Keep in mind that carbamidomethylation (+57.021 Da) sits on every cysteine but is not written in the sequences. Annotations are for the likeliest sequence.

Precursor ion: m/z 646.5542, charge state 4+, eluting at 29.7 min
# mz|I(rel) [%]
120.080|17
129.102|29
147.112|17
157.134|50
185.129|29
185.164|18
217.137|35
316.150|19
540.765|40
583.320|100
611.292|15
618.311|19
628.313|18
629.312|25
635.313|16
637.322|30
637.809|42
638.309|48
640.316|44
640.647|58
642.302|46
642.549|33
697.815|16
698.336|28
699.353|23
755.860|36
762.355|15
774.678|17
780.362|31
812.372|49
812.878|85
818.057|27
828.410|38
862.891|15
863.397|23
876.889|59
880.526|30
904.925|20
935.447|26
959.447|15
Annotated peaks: 147.112 -> y1 +K | 583.320 -> y9^2 | 698.336 -> y11^2 +DD | 755.860 -> y12^2 +D | 812.878 -> y13^2 +N | 780.362 -> y19^3 | 818.057 -> y20^3 +I | 699.353 -> b6 | 828.410 -> b7 +E | 959.447 -> b8 +M | 129.102 -> y1-18 | 217.137 -> a2 | 642.302 -> prec-17^4 | 120.080 -> imm F | 642.549 -> prec-17^4 iso1
Shortlist:
  MIGHIFEMNDDDPHKEEEIRK (0.90)
Precursor error: -0.6 ppm
Bond coverage: 9 of 20

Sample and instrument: Sample conditions: run type: standard. The peptide ions were fragmented by HCD. The sample consists of synthetic peptides.